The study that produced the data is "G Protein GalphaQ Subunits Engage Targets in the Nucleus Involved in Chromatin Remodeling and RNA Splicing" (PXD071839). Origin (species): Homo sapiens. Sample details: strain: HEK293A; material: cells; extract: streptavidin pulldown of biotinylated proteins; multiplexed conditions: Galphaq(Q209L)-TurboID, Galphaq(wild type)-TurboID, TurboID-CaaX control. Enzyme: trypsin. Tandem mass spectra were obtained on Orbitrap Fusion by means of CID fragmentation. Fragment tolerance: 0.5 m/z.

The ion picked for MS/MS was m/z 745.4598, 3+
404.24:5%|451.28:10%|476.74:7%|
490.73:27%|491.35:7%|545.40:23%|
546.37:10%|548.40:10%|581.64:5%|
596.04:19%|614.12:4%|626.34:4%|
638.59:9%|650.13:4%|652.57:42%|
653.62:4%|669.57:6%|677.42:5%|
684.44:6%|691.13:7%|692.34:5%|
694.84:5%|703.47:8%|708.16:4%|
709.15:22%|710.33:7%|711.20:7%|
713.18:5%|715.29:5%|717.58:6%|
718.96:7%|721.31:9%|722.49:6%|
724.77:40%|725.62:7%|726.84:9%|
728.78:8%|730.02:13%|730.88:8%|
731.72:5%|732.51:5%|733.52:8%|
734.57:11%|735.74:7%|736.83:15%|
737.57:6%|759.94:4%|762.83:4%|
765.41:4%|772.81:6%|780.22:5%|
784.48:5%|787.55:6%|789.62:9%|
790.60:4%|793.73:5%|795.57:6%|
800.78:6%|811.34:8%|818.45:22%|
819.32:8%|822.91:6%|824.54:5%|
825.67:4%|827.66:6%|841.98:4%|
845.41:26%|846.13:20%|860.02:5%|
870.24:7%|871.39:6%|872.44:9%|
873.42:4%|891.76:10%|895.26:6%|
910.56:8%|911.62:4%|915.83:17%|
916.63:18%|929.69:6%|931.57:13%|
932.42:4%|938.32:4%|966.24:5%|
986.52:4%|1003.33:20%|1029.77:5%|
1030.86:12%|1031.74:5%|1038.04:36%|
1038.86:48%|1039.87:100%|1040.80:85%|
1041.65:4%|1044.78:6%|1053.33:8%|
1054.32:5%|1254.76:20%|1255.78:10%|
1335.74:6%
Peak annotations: 545.40 (y5); 818.45 (y8); 931.57 (y9); 1254.76 (y12); 872.44 (y14++); 404.24 (b1); 491.35 (b2); 548.40 (b3); 490.73 (b4++); 596.04 (b6++); 652.57 (b7++); 709.15 (b8++); 845.41 (b11++); 1030.86 (b15++); 546.37 (y5 iso1); 819.32 (y8 iso1); 932.42 (y9 iso1); 1255.78 (y12 iso1)
Ranking: {"[+304.2071]-VSGK[+304.2071]PLLIGTDVSLAR": "99%"}
Molecular formula: C88[13C]14H178N22[15N]4O28
Monoisotopic mass: 2233.3655 Da
Explained intensity: 26%
From protein: DDB1- and CUL4-associated factor 1 (DCAF1, Q9Y4B6)
Measured neutral mass: 2233.358 Da
Stretches of unproven order: P5-L6, G9-D11, V12-A15